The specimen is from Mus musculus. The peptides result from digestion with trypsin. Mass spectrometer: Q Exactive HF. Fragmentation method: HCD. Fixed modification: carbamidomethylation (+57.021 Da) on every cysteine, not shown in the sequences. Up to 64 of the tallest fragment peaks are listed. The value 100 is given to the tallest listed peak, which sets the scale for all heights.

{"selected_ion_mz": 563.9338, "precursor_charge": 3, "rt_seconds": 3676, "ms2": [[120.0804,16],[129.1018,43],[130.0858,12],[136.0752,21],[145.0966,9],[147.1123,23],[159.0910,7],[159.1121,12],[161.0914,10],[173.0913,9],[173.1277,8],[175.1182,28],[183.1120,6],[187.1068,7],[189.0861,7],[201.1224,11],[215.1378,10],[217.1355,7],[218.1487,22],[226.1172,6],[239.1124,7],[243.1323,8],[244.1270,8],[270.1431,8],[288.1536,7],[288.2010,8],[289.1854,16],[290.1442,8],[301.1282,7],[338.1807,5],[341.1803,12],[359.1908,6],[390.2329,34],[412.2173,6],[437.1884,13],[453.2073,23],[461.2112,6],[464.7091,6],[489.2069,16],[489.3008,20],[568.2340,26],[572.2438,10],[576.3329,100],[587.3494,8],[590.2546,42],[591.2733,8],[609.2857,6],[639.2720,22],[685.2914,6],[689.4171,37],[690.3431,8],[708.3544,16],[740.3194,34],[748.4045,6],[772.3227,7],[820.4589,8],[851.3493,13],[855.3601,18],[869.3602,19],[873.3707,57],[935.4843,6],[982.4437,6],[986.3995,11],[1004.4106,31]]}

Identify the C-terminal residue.
That is arginine (R).

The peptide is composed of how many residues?
Number of residues: 14.

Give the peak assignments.
136.0752 is imm. Y, 175.1182 is y1+, 226.1172 is b2-H2O+, 244.1270 is b2+, 290.1442 is y2+, 453.2073 is y3+, 568.2340 is y4+, 591.2733 is b5-H2O+, 609.2857 is b5+, 639.2720 is y5+, 690.3431 is b6-H2O+, 708.3544 is b6+, 740.3194 is y6+, 851.3493 is y7-H2O+, 869.3602 is y7+, 982.4437 is y8+

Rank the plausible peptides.
DKYTTVLETADYDR [99%]

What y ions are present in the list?
y1, y2, y3, y4, y5, y6, y7 and y8.